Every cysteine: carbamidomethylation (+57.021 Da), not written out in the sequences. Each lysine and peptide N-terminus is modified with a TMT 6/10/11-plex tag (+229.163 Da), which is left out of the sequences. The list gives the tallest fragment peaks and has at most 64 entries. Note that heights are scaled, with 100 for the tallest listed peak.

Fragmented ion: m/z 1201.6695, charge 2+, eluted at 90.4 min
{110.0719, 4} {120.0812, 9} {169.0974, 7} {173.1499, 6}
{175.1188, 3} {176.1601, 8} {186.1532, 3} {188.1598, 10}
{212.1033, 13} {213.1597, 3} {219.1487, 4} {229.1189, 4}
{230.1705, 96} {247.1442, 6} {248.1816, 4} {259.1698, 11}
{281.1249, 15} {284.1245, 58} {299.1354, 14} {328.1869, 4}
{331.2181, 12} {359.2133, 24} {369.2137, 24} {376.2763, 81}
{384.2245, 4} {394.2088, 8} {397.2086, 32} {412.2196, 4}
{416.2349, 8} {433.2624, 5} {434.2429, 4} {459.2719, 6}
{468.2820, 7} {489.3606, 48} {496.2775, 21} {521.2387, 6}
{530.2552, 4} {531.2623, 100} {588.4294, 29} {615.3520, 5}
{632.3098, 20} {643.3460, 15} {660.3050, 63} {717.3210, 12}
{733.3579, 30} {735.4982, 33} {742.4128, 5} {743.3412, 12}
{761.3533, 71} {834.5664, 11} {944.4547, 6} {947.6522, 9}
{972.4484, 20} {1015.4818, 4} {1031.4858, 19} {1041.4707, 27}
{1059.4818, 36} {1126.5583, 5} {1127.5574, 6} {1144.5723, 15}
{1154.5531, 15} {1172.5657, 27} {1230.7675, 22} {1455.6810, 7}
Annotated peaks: immonium F (120.0812) | PA internal (169.0974) | PN internal (212.1033) | IV internal (213.1597) | VF-28 internal (219.1487) | DI internal (229.1189) | tag ion (230.1705) | VF internal (247.1442) | PNS-18 internal (281.1249) | PAD internal (284.1245) | PNS internal (299.1354) | DIV internal (328.1869) | a1 (331.2181) | b1 (359.2133) | SIPA internal (369.2137) | y1 (376.2763) | IPAD internal (397.2086) | PNSI internal (412.2196) | b2 (416.2349) | y2 (489.3606) | PADIV internal (496.2775) | b3 (531.2623) | y3 (588.4294) | a4 (632.3098) | PADIVF internal (643.3460) | b4 (660.3050) | a5 (733.3579) | y4 (735.4982) | b5-18 (743.3412) | b5 (761.3533) | y5 (834.5664) | a7 (944.4547) | y6 (947.6522) | b7 (972.4484) | a8 (1031.4858) | b8-18 (1041.4707) | b8 (1059.4818) | a9 (1144.5723) | b9-18 (1154.5531) | b9 (1172.5657) | y9 (1230.7675) | b12 (1455.6810)
Likeliest peptide: EGDETPNSIPADIVFVIK
How sure: very strong
Modified residues: only the fixed ones | Molecular formula: C103[13C]8H178N22[15N]2O34 | Monoisotopic mass: 2401.3146 Da | Explained intensity: 89% | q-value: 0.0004 | From protein: DnaJ homolog subfamily B member 4 (Dnajb4, Q9D832) | Species: Mus musculus | Residues the ladder does not order: P6-N7, P10-D12

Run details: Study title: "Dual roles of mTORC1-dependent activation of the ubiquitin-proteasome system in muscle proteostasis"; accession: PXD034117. Taxon: Mus musculus. Sample details: material: skeletal muscle. Protein cleavage by trypsin. Note that the instrument was Q Exactive HF.